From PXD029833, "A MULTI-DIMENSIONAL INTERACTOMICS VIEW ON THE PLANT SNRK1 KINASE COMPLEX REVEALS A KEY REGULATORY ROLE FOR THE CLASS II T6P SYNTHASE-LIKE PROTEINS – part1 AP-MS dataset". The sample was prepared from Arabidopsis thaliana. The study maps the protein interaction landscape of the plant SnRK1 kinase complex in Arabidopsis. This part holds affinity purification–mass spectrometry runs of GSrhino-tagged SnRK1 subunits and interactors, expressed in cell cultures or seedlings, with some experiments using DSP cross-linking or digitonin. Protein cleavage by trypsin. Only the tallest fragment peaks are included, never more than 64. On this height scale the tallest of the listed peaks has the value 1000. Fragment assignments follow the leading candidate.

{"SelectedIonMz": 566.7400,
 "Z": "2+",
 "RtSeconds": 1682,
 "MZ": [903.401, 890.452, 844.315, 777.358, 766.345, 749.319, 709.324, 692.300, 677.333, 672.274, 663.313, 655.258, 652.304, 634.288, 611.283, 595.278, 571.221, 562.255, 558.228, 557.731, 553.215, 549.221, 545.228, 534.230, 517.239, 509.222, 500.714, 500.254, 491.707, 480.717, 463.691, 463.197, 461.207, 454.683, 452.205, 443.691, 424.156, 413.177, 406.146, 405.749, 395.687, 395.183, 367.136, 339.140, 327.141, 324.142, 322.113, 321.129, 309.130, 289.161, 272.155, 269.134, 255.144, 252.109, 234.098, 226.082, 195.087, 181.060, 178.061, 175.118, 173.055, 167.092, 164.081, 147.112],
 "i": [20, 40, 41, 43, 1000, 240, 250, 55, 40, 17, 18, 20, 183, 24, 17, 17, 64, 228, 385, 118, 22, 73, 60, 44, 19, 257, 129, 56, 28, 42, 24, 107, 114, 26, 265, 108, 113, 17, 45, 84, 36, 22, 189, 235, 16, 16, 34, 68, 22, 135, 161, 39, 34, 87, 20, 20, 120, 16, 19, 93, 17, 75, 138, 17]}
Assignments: y2 +RN 289.161 | y4 +GD 461.207 | y5 +T 562.255 | y6 +F 709.324 | y7 +G 766.345 | y8 +H 903.401 | y8++ 452.205 | y9++ +G 480.717 | y10++ +G 509.222 | b2 +N(+0.98)G 173.055 | b4 +GH 367.136 | b5 +G 424.156 | b6 +F 571.221 | b7 +T 672.274 | b9 +GD 844.315 | b10++ +R 500.714 | y5-NH3 545.228 | y6-NH3 692.300 | y7-NH3 749.319 | y8-NH3++ 443.691 | b5-H2O 406.146 | b6-H2O 553.215 | b10-H2O++ 491.707 | a4 339.140 | parent-H2O++ 557.731 | parent-NH3++ 558.228 | int. GH-CO 167.092 | int. GH 195.087 | int. GGH 252.109 | int. GGHG 309.130
Proposed peptide: N(+0.98)GGHGFTGDRN
Posterior probability: 99%
Other contenders: none in contention
Backbone bonds with an ion: 9 of 10
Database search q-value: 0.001
Stretches of unproven order: G8-D9